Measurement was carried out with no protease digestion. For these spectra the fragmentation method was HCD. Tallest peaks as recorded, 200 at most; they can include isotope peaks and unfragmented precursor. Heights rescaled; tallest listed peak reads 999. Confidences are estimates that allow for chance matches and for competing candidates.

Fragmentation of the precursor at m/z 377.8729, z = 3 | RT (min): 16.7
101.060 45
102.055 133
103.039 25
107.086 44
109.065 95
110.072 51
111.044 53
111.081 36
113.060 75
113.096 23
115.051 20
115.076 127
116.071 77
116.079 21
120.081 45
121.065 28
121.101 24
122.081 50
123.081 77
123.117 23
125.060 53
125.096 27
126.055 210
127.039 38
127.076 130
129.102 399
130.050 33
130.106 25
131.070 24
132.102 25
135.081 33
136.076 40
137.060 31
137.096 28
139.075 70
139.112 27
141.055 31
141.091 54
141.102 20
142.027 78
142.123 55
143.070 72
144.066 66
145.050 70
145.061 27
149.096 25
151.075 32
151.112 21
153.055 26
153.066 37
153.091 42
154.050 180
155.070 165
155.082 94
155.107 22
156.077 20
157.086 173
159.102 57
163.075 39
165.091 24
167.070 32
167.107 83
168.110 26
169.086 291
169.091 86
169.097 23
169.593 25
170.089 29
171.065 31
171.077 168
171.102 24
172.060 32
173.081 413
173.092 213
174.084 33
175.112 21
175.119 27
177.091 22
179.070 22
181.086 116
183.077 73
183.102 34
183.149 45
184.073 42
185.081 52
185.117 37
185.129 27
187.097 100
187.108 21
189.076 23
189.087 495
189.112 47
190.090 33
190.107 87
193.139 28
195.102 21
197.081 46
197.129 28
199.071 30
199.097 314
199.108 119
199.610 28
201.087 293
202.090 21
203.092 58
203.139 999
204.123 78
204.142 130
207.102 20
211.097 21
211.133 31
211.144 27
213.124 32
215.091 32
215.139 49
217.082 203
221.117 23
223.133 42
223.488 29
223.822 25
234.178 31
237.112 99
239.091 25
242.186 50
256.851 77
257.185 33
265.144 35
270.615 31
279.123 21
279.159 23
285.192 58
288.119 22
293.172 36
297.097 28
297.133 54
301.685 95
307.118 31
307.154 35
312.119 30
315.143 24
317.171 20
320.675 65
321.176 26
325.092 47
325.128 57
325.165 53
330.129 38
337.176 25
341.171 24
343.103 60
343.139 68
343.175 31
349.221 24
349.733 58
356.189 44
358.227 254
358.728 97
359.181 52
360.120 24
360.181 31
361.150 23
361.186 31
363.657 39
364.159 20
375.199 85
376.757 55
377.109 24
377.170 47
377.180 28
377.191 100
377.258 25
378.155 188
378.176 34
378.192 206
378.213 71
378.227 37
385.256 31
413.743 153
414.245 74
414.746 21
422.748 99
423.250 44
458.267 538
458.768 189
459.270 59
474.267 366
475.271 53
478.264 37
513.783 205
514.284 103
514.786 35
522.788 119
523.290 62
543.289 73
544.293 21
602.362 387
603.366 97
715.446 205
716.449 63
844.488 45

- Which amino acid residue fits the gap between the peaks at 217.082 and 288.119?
  A gap of 71.037 fits alanine (A), residue mass 71.037.

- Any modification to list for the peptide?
  The answer is no.

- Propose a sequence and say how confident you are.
  SEAEIKVREA
How sure: very high

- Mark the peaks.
  y3 (375.199) | y4 (474.267) | y5 (602.362) | y5^2 (301.685) | y6 (715.446) | y6^2 (358.227) | y7 (844.488) | y7^2 (422.748) | y8^2 (458.267) | y9^2 (522.788) | b2 (217.082) | b3 (288.119) | y2-H2O (201.087) | y5-NH3^2 (293.172) | y6-H2O^2 (349.221) | y7-H2O^2 (413.743) | y9-H2O^2 (513.783) | b2-H2O (199.071) | a2 (189.087) | int EAE-H2O (312.119) | int EAE (330.129) | E immonium (102.055) | a2 13C (190.090) | y2-H2O 13C (202.090) | y6^2 13C (358.728) | y7-H2O^2 13C (414.245) | y7-H2O^2 13C2 (414.746) | y7^2 13C (423.250) | y8^2 13C (458.768) | y8^2 13C2 (459.270) | y4 13C (475.271) | y9-H2O^2 13C (514.284) | y9-H2O^2 13C2 (514.786) | y9^2 13C (523.290) | y5 13C (603.366) | y6 13C (716.449)

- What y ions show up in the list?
  y3, y4, y5, y6, y7, y8 and y9.

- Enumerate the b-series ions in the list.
  b2 and b3.

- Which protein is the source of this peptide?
  Epsin-1 (Epn1, Q80VP1), residues 18 to 27; it is shared, with other genes numbering 2.

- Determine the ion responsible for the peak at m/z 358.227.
  Peak at m/z 358.227, assigned y6^2: the last 6 residues (IKVREA), charge 2+.